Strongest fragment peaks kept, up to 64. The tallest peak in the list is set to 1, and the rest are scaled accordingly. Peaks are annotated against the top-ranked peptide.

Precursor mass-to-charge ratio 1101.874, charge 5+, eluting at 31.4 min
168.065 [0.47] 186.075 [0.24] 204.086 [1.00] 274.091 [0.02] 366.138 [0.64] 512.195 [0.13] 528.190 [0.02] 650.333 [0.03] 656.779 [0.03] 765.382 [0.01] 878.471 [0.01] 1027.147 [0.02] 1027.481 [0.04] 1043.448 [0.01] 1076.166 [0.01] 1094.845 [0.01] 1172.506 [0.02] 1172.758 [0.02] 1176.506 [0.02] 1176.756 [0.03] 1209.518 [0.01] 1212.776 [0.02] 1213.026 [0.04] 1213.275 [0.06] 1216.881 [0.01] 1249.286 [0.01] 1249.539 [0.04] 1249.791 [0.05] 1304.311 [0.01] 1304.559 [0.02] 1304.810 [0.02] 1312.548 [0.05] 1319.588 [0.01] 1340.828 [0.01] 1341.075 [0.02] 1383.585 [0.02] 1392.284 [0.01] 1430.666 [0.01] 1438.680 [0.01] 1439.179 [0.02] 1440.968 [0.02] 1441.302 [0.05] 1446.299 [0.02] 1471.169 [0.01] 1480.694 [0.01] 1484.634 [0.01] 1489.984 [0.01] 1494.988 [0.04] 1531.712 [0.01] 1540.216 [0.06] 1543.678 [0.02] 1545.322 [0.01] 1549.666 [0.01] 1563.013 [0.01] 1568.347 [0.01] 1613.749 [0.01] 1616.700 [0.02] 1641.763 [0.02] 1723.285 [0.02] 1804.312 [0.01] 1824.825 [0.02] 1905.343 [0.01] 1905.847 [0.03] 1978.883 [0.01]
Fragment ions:
y6 650.333
y9 1043.448
y12 1312.548
y12^2 656.779
y13 1383.585
y14 1484.634
b8 765.382
b9 878.471
oxonium HexNAc-2H2O 168.065
oxonium HexNAc-H2O 186.075
oxonium HexNAc 204.086
oxonium HexHexNAc 366.138
oxonium HexHexNAcFuc 512.195
oxonium Hex2HexNAc 528.190
Y1^3 1027.147
Y2^3 1094.845
Y0^2 1438.680
Y1^2 1540.216
Y2^2 1641.763
Y1^3 iso1 1027.481
Y0^2 iso1 1439.179
Rank 1: AEIHGGSLINLTWTAPGDDYDHGTAHK with an N-glycan of about 2629 Da, composition not settled, 90%
Measured neutral mass: 5504.334 Da

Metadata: Enzyme used for proteolysis: trypsin. Fragmentation technique: HCD.